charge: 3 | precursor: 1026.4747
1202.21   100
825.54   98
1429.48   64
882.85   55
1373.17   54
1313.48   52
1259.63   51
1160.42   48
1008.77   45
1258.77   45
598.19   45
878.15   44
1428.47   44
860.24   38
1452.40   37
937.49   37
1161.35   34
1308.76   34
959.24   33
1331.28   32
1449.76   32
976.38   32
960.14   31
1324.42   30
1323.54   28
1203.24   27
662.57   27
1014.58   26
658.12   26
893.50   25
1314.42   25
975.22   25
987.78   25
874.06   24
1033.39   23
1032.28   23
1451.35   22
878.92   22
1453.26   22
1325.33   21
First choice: FWEVISDEHGIDPTGAYQGDSDLQLER, probability 99%
Modifications: none; Molecular formula: C135H197N35O48; Theoretical neutral mass: 3076.4050 Da; Precursor mass error: -0.9 ppm; Intensity explained: 52%; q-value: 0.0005; Neutral mass: 3076.402 Da; Stretches of unproven order: F1-V4, S6-I11, P13-A16, S21-Q24, L25-E26
Annotation:
860.24,y7
975.22,y8
1032.28,y9
1160.42,y10
1323.54,y11
825.54,y15++
882.85,y16++
1202.21,y22++
1258.77,y23++
1313.48,b11
1428.47,b12
878.15,b16++
959.24,b17++
1331.28,b24++
1452.40,b26++
1014.58,b18-H2O++
1161.35,y10 isotope
1314.42,b11 isotope

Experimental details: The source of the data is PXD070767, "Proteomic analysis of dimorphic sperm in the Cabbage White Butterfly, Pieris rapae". Origin (species): Pieris rapae rapae. Conditions of this sample: health: wild-caught adult male. Proteins were subjected to digestion with trypsin. How were the spectra acquired? On Orbitrap Fusion Lumos, using CID. Fragments were measured at unit resolution, so match them within 0.5 m/z.